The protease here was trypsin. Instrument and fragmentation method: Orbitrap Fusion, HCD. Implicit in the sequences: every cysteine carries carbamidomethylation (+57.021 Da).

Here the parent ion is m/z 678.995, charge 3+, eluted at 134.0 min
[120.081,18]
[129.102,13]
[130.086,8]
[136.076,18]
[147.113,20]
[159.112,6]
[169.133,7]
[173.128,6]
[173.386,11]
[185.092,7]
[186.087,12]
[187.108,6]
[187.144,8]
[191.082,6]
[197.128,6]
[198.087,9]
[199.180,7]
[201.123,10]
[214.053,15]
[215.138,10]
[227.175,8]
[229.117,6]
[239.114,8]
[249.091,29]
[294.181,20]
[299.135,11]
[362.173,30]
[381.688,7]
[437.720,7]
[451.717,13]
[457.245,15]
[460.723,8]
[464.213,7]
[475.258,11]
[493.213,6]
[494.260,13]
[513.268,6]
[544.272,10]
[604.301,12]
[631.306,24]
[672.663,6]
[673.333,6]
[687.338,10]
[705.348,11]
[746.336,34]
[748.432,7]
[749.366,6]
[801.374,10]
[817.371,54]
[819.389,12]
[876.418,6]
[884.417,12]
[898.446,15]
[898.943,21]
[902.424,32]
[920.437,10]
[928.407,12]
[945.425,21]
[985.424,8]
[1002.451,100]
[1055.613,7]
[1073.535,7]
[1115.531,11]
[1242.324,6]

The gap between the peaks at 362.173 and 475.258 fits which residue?
The spacing comes out at 113.085. That corresponds to leucine or isoleucine (L/I), residue mass 113.084.

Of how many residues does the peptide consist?
19 amino acid residues.

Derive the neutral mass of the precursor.
The m/z less the proton mass (1.00728), all multiplied by 3, is 2033.963 Da.

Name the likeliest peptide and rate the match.
TM(ox)LLETGGTIGQADSSYFK
Posterior probability: 99%
Runners-up: -

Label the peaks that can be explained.
1002.451 y9
817.371 y7
746.336 y6
902.424 b9-H2O
362.173 b3
249.091 b2
631.306 y5
945.425 y8
294.181 y2
147.113 y1
120.081 F immonium
136.076 Y immonium
457.245 y3
129.102 y1-H2O
819.389 b8
604.301 b5
186.087 int GQ
928.407 y8-NH3
475.258 b4
1115.531 y10
705.348 b6
801.374 b8-H2O
920.437 b9
544.272 y4
215.138 int TI
687.338 b6-H2O
227.175 int LL
187.144 int TI-CO
130.086 y1-NH3
985.424 y9-NH3
199.180 int LL-CO
464.213 y8-H2O^2+
185.092 b2-CH4SO
197.128 int TI-H2O
493.213 y9-NH3^2+